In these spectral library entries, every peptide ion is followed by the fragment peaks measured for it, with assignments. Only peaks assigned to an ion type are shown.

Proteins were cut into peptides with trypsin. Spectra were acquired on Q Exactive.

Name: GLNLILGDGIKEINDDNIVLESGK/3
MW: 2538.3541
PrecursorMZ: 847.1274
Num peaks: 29
129.10 60 y1-H2O+
143.12 58 a2+
147.11 16 y1+
171.11 41 b2+
200.14 34 internal LN-CO
204.13 24 y2+
228.13 30 internal LN
230.08 11 internal ND
284.20 6 internal ILG
285.16 100 b3+
291.17 46 y3+
341.22 14 internal LNL
343.16 16 internal IND
370.25 28 a4+
381.21 7 b4-NH3+
398.24 47 b4+
402.20 15 y4-H2O+
420.21 33 y4+
428.25 23 internal GIKE
494.30 6 b5-NH3+
511.32 7 b5+
533.29 45 y5+
632.36 29 y6+
889.45 54 b17-NH3++
958.47 7 y18++
1203.58 16 y11+
1445.71 9 y13+
1573.80 11 y14+
2029.04 18 y19+
ID confidence: 99%